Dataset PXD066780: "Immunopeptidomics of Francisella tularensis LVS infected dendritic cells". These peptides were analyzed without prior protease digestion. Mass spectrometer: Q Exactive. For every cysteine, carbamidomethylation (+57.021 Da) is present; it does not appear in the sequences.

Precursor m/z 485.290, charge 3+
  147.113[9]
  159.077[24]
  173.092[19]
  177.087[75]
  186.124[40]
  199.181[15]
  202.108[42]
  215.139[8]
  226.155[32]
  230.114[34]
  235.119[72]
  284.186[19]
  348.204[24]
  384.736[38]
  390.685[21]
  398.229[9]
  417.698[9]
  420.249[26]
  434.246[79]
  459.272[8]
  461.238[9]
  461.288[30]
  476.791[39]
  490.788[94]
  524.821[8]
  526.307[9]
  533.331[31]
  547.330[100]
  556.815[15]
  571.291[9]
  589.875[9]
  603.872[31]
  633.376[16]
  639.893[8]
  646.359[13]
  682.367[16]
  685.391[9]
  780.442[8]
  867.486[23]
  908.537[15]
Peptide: GKKFTAPHILIATG, 0.99
Modifications: none
Formula: C68H112N18O17
Bonds covered: 8 of 13
Taxon: Mus musculus
Precursor neutral mass: 1452.848 Da
Order not fixed by the main ion series: G1-K2, K3-F4, T5-A6, P7-H8, T13-G14
Interpreted peaks: 159.077 y2-H2O; 173.092 internal TA; 177.087 y2; 186.124 b2; 230.114 y3-H2O; 235.119 internal PH; 348.204 internal PHI; 434.246 b8^2; 461.288 b4; 490.788 b9^2; 547.330 b10^2; 603.872 b11^2; 633.376 b6; 867.486 b8